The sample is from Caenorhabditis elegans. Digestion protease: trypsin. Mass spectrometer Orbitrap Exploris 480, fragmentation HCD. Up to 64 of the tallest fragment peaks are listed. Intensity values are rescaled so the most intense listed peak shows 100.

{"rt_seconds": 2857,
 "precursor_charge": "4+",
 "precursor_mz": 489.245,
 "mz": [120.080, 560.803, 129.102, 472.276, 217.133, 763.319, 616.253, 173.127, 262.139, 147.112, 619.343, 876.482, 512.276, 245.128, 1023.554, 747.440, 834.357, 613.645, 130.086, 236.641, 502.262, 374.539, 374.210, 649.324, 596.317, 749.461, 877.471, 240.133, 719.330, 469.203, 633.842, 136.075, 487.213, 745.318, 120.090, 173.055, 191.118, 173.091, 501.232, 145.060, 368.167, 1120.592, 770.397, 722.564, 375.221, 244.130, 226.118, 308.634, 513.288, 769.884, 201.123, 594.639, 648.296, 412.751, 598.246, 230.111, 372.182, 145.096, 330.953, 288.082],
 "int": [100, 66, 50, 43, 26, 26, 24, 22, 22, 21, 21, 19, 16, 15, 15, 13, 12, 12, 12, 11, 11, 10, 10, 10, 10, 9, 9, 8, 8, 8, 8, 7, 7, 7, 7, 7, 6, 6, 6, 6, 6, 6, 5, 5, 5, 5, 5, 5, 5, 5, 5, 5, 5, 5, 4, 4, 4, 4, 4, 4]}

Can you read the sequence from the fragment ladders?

The precursor at m/z 489.245, charge 4+, has a neutral mass of 1952.951 Da.

y series, reading in from the C-terminus, initial value water plus a proton (19.018):
y1 147.112: +128.094 = K
y2 262.139: +115.027 = D
y3 375.221: +113.082 = L/I
y4 472.276: +97.055 = P
y5 619.343: +147.067 = F
y6 747.440: +128.097 = K
y7 876.482: +129.042 = E
y8 1023.554: +147.072 = F
y9 1120.592: +97.038 = P
MH+ - last y ion: 833.37 = residues left unassigned

b ladder (N-terminus first), start = proton (1.007):
b2 173.055: +172.048 = a gap that may be D + G (this step gives no order)
b3 288.082: +115.027 = D
b5 487.213: +199.131 = a gap that may be A + K (this step gives no order)
b6 616.253: +129.040 = E
b7 763.319: +147.066 = F
b8 834.357: +71.038 = A

Combined: <172.048>D<199.131>EFAPFEKFPLDK. These steps give only the mass of each gap. Read L as L or I.

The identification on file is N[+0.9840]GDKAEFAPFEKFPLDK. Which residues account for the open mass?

- N[+0.9840]G: calculated 172.048, observed 172.048
- KA: calculated 199.132, observed 199.131
Its calculated mass is 1952.952 Da, and the precursor gives 1952.951.

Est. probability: 98%
Annotated peaks: 120.080 is imm. F, 560.803 is y9^2, 129.102 is y1-H2O, 472.276 is y4, 217.133 is int(PF-CO), 763.319 is b7, 616.253 is b6, 262.139 is y2, 147.112 is y1, 619.343 is y5, 876.482 is y7, 512.276 is y8^2, 245.128 is int(PF), 1023.554 is y8, 747.440 is y6, 834.357 is b8, 613.645 is y16^3, 130.086 is y1-NH3, 236.641 is y4^2, 502.262 is int(PFEK), 374.210 is y9^3, 596.317 is y10^2, 469.203 is b5-H2O, 487.213 is b5, 745.318 is b7-H2O, 173.055 is b2, 145.060 is a2, 1120.592 is y9, 375.221 is y3, 244.130 is y2-H2O, 308.634 is b6^2, 769.884 is y13^2, 594.639 is y15^3, 598.246 is b6-H2O, 288.082 is b3